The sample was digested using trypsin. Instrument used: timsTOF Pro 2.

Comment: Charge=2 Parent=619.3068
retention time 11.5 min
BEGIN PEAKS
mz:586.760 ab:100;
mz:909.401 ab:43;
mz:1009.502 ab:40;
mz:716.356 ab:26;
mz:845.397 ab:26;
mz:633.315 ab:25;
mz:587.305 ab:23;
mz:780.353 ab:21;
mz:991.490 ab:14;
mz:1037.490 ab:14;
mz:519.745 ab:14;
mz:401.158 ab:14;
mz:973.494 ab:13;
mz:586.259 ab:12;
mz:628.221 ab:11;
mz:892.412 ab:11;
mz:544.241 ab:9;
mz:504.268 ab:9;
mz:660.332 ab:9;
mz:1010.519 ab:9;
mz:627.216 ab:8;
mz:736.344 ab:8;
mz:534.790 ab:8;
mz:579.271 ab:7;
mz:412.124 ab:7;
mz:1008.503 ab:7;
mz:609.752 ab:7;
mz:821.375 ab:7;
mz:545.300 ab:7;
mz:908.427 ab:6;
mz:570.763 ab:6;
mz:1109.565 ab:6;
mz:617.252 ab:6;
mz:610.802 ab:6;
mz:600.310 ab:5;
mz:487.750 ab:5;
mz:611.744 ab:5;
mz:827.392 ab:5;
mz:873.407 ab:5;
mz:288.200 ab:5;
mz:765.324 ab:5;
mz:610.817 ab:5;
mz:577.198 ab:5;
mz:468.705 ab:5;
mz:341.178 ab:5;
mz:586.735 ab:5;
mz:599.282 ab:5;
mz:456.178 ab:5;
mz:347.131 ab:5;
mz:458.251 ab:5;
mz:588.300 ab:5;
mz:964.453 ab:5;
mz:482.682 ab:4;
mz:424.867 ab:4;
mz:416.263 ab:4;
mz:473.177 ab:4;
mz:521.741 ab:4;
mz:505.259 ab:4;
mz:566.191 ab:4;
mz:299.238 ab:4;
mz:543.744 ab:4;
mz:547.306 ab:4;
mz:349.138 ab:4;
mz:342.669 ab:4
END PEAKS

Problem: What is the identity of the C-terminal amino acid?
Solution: Arginine, R.

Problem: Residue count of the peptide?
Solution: Peptide length = 10 residues.

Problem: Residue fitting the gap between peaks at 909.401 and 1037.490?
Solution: The spacing comes out at 128.089. That corresponds to lysine (K), residue mass 128.095.

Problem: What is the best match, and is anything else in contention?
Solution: SLKEM[Oxidation]EESIR
How sure: secure, 99%

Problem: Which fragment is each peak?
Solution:
m/z 288.200: y2
m/z 458.251: b4
m/z 504.268: y4
m/z 587.305: prec-CH4SO++
m/z 610.802: prec-NH3++
m/z 633.315: y5
m/z 716.356: y6-CH4SO
m/z 780.353: y6
m/z 845.397: y7-CH4SO
m/z 909.401: y7
m/z 973.494: y8-CH4SO
m/z 1037.490: y8

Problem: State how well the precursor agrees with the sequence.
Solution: -2.4 ppm, based on a calculated m/z of 619.3083.

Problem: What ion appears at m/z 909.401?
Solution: m/z 909.401 is labelled y7, which refers to the last 7 residues (EMEESIR), charge 1+.

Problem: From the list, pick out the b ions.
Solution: b4.

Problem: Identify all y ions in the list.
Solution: y2, y4, y5, y6, y7 and y8.